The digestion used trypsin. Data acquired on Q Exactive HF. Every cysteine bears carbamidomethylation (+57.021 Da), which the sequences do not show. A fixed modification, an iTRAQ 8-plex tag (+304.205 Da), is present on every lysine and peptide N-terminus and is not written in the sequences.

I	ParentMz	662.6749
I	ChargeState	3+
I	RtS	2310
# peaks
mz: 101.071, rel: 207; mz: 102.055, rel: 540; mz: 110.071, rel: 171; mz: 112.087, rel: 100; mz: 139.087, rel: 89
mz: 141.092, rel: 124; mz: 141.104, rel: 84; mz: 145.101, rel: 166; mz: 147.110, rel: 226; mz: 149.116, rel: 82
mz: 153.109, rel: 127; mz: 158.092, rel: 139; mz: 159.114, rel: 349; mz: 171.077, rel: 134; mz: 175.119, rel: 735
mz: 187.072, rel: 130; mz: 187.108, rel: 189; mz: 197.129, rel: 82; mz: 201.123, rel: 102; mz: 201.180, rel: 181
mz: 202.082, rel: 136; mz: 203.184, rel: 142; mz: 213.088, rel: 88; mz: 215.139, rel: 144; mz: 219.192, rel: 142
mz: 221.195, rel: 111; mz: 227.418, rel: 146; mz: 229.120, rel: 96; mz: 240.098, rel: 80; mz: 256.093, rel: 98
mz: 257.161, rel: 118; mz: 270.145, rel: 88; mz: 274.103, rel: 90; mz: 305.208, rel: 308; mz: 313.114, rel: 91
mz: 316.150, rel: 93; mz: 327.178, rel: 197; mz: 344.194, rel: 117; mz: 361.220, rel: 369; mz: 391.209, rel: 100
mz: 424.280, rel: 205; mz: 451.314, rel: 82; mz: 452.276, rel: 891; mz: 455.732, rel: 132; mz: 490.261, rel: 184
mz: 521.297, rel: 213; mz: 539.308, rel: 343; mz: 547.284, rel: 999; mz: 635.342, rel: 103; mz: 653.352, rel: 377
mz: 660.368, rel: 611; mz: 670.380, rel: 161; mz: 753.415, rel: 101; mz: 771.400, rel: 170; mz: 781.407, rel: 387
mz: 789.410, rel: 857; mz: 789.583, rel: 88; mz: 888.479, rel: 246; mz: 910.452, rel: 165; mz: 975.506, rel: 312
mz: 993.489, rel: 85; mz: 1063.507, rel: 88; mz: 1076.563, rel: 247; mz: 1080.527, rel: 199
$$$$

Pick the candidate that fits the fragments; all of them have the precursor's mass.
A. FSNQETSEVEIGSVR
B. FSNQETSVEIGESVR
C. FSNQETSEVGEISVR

Selected: B, FSNQETSVEIGESVR.

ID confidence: near certain
Interpreted peaks: y1 at 175.119, y3 at 361.220, y4 at 490.261, y5 at 547.284, y6 at 660.368, y7 at 789.410, y8 at 888.479, y9 at 975.506, y10 at 1076.563, b1 at 452.276, b2 at 539.308, b3 at 653.352, b4 at 781.407, b5 at 910.452, y1-NH3 at 158.092, y2-NH3 at 257.161, y3-NH3 at 344.194, y7-H2O at 771.400, b2-H2O at 521.297, b3-H2O at 635.342, b6-H2O at 993.489, b7-H2O at 1080.527, a1 at 424.280, a4 at 753.415, int. SV-CO at 159.114, int. GE at 187.072, int. SV at 187.108, int. VE-CO at 201.123, int. SN at 202.082, int. VE at 229.120, int. GES-H2O at 256.093, int. GES at 274.103, int. SVE at 316.150, imm(Q) at 101.071, imm(E) at 102.055, imm(R-NH3) at 112.087